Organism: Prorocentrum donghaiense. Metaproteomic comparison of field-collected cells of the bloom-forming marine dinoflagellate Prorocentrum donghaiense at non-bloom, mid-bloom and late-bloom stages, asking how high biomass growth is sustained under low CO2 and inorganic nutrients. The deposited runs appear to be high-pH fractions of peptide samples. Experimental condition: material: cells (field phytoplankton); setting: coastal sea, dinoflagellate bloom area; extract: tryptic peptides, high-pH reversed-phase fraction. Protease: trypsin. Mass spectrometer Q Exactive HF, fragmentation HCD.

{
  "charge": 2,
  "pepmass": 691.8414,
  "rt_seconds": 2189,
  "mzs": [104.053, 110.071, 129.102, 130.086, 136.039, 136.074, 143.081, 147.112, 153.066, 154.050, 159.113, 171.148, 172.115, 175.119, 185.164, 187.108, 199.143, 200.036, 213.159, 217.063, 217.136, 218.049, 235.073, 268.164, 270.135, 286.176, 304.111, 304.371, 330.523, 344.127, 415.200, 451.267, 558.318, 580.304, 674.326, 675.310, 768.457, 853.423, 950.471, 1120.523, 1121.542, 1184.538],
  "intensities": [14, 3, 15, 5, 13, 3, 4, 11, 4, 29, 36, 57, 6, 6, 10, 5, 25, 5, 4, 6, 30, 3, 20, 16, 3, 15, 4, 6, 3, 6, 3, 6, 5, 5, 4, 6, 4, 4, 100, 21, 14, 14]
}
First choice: VVSM(ox)PSWELYR
Match probability: 99%
Modified residues: oxidation on M4
Precursor mass error: -1.3 ppm
Matched intensity: 61%
Backbone bonds with an ion: 7 of 10
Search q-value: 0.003
Matched peaks: 104.053: M immonium, 136.074: Y immonium, 159.113: int VS-CO, 171.148: a2, 175.119: y1, 187.108: int VS, 199.143: b2, 217.063: int SM(ox)-H2O, 235.073: int SM(ox), 268.164: b3-H2O, 286.176: b3, 415.200: b4-H2O, 451.267: y3, 580.304: y4, 853.423: y6, 950.471: y7, 1184.538: y9